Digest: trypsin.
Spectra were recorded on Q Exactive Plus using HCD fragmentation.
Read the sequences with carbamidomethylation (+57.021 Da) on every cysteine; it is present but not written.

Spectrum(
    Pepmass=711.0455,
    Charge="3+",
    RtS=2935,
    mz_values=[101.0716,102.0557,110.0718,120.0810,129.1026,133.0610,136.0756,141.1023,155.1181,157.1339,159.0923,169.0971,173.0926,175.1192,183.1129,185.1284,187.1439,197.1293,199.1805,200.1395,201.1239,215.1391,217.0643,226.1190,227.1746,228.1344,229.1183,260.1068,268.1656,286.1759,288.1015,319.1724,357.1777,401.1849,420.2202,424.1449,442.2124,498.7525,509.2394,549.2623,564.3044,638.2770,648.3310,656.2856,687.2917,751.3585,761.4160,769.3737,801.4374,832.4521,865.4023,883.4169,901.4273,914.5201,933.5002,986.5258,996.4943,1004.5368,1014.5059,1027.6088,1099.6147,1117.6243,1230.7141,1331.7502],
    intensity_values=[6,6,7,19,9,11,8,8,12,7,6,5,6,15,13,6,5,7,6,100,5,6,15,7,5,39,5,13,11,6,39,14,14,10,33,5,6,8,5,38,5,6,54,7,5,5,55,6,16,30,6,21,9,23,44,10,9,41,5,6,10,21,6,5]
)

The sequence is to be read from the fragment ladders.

Precursor m/z = 711.0455, charge = 3+, neutral mass = 2130.115 Da.

y ions read from the C-terminal end; the starting point is water plus a proton (19.018):
y1 175.1192: +156.1014 = R
y3 319.1724: +144.0532 = possibly G + S
y4 420.2202: +101.0478 = T
y5 549.2623: +129.0421 = E
y6 648.3310: +99.0687 = V
y7 761.4160: +113.0850 = L/I
y8 832.4521: +71.0361 = A
y9 933.5002: +101.0481 = T
y10 1004.5368: +71.0366 = A
y11 1117.6243: +113.0875 = L/I
y12 1230.7141: +113.0898 = L/I
y13 1331.7502: +101.0361 = T
Subtracting the last y ion from MH+: 799.37 = a gap, not read here

Take a proton (1.007) as the start and read the b series from the N-terminus:
b2 228.1344: +227.1271 = possibly A + R, or L/I + N, or Q + V
b3 357.1777: +129.0433 = E
b(n) 687.2917: +330.1140 = a gap, not read here
b(n) 901.4273: +214.1356 = possibly L/I + T
b(n) 1014.5059: +113.0786 = L/I

b 687.2917 plus y 1331.7502 differs from the neutral mass plus two protons by 113.09 = L/I

Partial sequence: {227.1271}E{330.1140}LTLLATALVET{144.0532}R. I and L are not distinguished.

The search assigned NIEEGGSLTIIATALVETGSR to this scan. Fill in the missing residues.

227.1271: NI, 227.127 by calculation
330.1140: EGGS, 330.118 by calculation
144.0532: GS, 144.053 by calculation
Whole peptide: calculated 2130.117 Da, measured 2130.115.

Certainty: high
Fragment annotation: y1 175.1192 | y3 319.1724 | y4 420.2202 | y5 549.2623 | y6 648.3310 | y7 761.4160 | y8 832.4521 | y9 933.5002 | y10 1004.5368 | y11 1117.6243 | y12 1230.7141 | y13 1331.7502 | b2 228.1344 | b3 357.1777 | b7 687.2917 | b9 901.4273 | b10 1014.5059 | y10-H2O 986.5258 | y11-H2O 1099.6147 | b9-H2O 883.4169 | b10-H2O 996.4943 | a2 200.1395 | int(IA-CO) 157.1339 | int(AT) 173.0926 | int(SL-H2O) 183.1129 | int(IA) 185.1284 | int(LT-CO) 187.1439 | int(LT-H2O) 197.1293 | int(II-CO) 199.1805 | int(SL) 201.1239 | int(LT) 215.1391 | int(II) 227.1746 | int(VE) 229.1183 | int(IAT-H2O) 268.1656 | int(IAT) 286.1759 | E immonium 102.0557